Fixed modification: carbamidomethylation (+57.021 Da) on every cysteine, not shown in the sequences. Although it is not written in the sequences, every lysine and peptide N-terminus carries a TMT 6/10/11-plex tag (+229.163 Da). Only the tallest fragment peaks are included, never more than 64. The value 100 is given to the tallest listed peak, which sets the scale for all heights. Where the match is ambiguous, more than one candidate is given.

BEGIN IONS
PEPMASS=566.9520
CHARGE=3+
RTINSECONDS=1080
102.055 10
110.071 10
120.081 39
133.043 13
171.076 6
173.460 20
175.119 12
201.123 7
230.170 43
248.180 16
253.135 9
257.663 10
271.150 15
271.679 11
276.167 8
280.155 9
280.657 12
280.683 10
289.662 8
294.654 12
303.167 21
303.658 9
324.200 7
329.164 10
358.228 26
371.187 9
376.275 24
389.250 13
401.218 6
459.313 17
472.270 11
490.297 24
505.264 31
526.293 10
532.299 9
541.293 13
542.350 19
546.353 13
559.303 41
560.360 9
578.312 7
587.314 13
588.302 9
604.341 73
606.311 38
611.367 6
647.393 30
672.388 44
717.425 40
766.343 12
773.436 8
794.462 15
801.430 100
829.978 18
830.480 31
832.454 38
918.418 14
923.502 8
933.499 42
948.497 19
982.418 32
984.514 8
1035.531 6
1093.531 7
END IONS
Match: QM[+15.9949]TCTDINTLTR, very strong
PTMs: oxidation on M2
Theoretical neutral mass: 1697.8279 Da
Precursor error: +3.7 ppm
Intensity explained: 41%
Bonds covered: 11 of 11
Protein: Outer dense fiber protein 2 (ODF2, Q5BJF6)
Assignments: 133.043 imm. C(cam), 175.119 y1, 230.170 tag ion, 276.167 y2, 358.228 b1, 389.250 y3, 490.297 y4, 505.264 b2, 578.312 a3, 587.314 y5-NH3, 588.302 b3-H2O, 604.341 y5, 606.311 b3, 717.425 y6, 766.343 b4, 832.454 y7, 918.418 b6-CH4SO, 933.499 y8, 982.418 b6, 1093.531 y9

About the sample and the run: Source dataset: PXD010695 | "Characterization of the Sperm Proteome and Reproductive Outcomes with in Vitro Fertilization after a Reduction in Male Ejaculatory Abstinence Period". The sample comes from Homo sapiens. Sample conditions: material: sperm from semen; clinical group: normal. The digesting enzyme was trypsin. MS/MS on Orbitrap Fusion, fragmentation by HCD.